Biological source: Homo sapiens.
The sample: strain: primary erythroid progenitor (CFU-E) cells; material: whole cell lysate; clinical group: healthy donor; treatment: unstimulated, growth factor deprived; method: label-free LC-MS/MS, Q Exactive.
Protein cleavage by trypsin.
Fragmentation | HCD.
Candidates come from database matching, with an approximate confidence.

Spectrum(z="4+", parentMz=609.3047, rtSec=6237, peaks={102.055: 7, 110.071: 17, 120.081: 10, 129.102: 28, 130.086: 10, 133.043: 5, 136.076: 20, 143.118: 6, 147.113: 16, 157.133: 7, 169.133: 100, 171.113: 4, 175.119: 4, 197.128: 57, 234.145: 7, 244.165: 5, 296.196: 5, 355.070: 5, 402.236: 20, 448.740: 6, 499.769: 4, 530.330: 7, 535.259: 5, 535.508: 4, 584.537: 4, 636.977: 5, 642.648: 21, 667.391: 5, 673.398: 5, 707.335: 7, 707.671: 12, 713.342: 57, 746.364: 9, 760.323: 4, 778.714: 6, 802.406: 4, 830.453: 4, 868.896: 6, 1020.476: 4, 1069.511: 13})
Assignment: VPVPDERFDFLC[+57.0215]QYHKPASK as its M+1 isotope
Certainty: 0.90
PTMs: carbamidomethylation on C12
Matched intensity: 83%
Bonds covered: 10 of 19
Source protein: Obg-like ATPase 1 (OLA1, Q9NTK5)
Observed mass: 2433.190 Da (M+1 peak)
Residues whose order the peaks leave open: P4-D5, E6-Q13, P17-A18
Matched peaks:
* 102.06 = immonium E
* 110.07 = immonium H
* 120.08 = immonium F
* 129.10 = y1-18
* 130.09 = y1-17
* 133.04 = immonium C(cam)
* 136.08 = immonium Y
* 147.11 = y1
* 169.13 = a2
* 197.13 = b2
* 234.15 = y2
* 296.20 = b3
* 402.24 = y4
* 530.33 = y5
* 535.26 = y17(4+)
* 535.51 = y17(4+) isotope
* 642.65 = y15(3+)
* 667.39 = y6
* 713.34 = y17(3+)
* 746.36 = y18(3+)
* 760.32 = internal PDERFD
* 778.71 = y19(3+)
* 830.45 = y7
* 1069.51 = y17(2+)